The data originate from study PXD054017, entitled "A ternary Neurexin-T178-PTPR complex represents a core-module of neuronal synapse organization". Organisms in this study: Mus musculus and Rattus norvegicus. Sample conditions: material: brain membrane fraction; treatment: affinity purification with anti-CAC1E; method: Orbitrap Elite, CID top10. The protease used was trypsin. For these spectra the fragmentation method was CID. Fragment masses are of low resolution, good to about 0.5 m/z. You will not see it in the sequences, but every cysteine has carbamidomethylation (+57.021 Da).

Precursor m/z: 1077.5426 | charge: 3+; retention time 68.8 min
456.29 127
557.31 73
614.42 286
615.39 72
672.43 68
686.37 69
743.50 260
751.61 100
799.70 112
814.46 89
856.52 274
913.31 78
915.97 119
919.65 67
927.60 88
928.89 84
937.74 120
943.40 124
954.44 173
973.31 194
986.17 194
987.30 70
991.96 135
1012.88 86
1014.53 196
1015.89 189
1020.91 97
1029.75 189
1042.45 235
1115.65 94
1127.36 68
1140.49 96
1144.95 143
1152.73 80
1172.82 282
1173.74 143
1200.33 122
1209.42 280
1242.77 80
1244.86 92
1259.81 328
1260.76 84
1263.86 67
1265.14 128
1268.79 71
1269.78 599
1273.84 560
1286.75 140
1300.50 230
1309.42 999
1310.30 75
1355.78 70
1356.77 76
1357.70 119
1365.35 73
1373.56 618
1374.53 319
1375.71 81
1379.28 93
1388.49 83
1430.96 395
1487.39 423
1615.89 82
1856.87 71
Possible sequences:
- AWIDKAEEVMLAEENKNSGTSALEGTPLAR (very high, 99%)
Modifications: none | Chemical formula: C138H224N38O49S | Calculated mass: 3229.5925 Da | Precursor mass error: +4.2 ppm | Intensity explained: 79% | Cleavages seen: 20 of 29 | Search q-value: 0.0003 | Protein: Voltage-dependent R-type calcium channel subunit alpha (Cacna1e, A0A8I5ZMA4) | Position in protein: 532-561 | Measured neutral mass: 3229.606 Da | Residues whose order the peaks leave open: A1-W2, K5-A6, E13-N15, K16-N17, E24-G25, P27-R30
Peak annotations: y4 456.29, y5 557.31, y6 or b5 614.42, y7 743.50, y15(2+) 751.61, y16-H2O(2+) or b14-H2O(2+) 799.70, b7 814.46, y8 856.52, y26(3+) 915.97, y9 927.60, y18(2+) 937.74, b8 943.40, y27(3+) 954.44, y19(2+) 973.31, y28(3+) 991.96, y10 1014.53, y20(2+) 1029.75, b9 1042.45, y11 1115.65, y22(2+) 1144.95, b21(2+) 1152.73, y12 1172.82, y23-H2O(2+) 1200.33, y23(2+) 1209.42, y13-NH3 1242.77, b23(2+) 1244.86, y13 1259.81, y13+i 1260.76, b11-H2O 1268.79, b11-NH3 1269.78, y24(2+) 1273.84, b11 1286.75, y25(2+) or b24(2+) 1309.42, y14-H2O 1355.78, y14-NH3 1356.77, b12 1357.70, y26(2+) or y14 1373.56, b26-H2O(2+) 1379.28, b26(2+) 1388.49, y27(2+) 1430.96, y28(2+) 1487.39, b14 or y16 1615.89, y18-NH3 1856.87